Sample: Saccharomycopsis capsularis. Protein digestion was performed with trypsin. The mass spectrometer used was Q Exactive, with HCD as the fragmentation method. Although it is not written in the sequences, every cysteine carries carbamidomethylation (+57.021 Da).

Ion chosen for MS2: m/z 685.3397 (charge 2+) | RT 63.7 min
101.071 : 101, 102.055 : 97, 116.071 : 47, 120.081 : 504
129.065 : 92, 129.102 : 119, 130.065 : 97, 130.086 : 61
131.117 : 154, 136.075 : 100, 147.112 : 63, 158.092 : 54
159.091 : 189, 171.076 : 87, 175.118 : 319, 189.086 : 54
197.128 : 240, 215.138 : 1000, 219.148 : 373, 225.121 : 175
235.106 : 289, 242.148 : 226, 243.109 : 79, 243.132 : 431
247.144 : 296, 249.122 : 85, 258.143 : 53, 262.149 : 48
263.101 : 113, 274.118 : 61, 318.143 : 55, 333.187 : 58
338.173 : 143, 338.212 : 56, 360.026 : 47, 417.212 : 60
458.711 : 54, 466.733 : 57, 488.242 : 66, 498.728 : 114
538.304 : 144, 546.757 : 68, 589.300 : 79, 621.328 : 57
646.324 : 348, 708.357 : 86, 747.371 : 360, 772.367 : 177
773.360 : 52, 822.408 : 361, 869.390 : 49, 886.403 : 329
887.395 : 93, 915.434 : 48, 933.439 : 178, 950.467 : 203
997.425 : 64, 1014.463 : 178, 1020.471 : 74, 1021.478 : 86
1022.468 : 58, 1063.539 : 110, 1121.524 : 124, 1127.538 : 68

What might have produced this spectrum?
EILQNSM[Oxidation]SLYR (0.99)

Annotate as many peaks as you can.
175.118 -> y1; 538.304 -> y4; 772.367 -> y6; 886.403 -> y7; 1014.463 -> y8; 1127.538 -> y9; 243.132 -> b2; 158.092 -> y1-NH3; 621.328 -> y5-CH4SO; 822.408 -> y7-CH4SO; 950.467 -> y8-CH4SO; 997.425 -> y8-NH3; 498.728 -> y8-H2O(2+); 225.121 -> b2-H2O; 102.055 -> a1; 215.138 -> a2; 101.071 -> Imm-Q; 136.075 -> Imm-Y

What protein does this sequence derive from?
Succinate dehydrogenase [ubiquinone] iron-sulfur subunit, mitochondrial (DASC09_049150, A0AAV5QSM2, Saccharomycopsis crataegensis), residues 220 to 230.

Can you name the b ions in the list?
b2.

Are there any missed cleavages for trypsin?
No site was missed.

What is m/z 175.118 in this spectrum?
m/z 175.118 corresponds to y1, i.e. the last residue (R), charge 1+.